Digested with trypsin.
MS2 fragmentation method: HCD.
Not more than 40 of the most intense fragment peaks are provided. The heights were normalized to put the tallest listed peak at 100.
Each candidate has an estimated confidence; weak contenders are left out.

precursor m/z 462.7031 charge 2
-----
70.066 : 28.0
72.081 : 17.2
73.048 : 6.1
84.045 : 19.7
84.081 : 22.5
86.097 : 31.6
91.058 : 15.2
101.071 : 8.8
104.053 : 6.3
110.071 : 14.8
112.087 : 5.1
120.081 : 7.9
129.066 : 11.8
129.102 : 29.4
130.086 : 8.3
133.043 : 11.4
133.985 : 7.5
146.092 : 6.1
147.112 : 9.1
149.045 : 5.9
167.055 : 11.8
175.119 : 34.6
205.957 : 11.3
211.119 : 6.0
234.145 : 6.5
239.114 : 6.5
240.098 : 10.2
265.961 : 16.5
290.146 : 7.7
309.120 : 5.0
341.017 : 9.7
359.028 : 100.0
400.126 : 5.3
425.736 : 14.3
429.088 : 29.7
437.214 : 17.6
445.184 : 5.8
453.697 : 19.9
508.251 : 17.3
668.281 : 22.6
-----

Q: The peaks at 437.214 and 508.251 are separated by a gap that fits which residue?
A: The gap is 71.037, which matches alanine (A), residue mass 71.037.

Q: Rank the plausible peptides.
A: QQC[Carbamidomethyl]AFDR
Est. probability: 99%
Other possibilities: nothing close

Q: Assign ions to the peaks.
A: 84.045: imm(Q-NH3), 101.071: a1, 112.087: imm(R-NH3), 120.081: imm(F), 133.043: imm(C(cam)), 175.119: y1, 239.114: b2-H2O, 240.098: b2-NH3, 290.146: y2, 400.126: b3-NH3, 437.214: y3, 453.697: parent-H2O²⁺, 508.251: y4, 668.281: y5